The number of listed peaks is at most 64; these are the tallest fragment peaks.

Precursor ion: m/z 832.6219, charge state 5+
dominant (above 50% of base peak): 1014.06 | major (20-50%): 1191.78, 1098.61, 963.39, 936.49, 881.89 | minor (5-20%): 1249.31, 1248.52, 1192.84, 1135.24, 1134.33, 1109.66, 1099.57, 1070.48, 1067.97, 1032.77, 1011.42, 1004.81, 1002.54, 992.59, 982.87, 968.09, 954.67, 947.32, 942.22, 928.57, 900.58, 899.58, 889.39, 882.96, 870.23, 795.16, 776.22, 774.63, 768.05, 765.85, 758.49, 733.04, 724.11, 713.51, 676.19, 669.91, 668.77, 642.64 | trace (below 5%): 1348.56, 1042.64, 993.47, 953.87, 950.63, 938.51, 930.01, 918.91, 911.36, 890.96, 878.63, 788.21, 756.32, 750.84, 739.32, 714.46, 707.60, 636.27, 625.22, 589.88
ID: DKKNGAYTGENSAQSLIDAGITYTLTGHSERRTIFKES
Posterior probability: 0.90
Modifications: none; Molecular formula: C178H284N52O63; Theoretical neutral mass: 4158.0618 Da; Intensity explained: 36%; Bond coverage: 11 of 37; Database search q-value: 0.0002; Taxon: Schizosaccharomyces pombe; Measured neutral mass: 4158.073 Da
Ions assigned:
mz,ion
733.04,b14^2+ or y19^3+
774.63,y13^2+
776.22,b15^2+
878.63,b8
881.89,y15^2+
947.32,b18^2+
963.39,y16^2+
1011.42,b20^2+
1032.77,y28^3+
1067.97,b21^2+
1098.61,y19^2+
1134.33,y20^2+
1191.78,y21^2+
1248.52,b12-NH3 or y22^2+

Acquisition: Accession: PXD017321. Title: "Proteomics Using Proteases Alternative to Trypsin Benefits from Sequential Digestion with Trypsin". Taxon: Schizosaccharomyces pombe OY26. Fragmentation: CID; instrument: LTQ Orbitrap Elite. Low-resolution MS/MS; allow 0.5 m/z on fragment masses.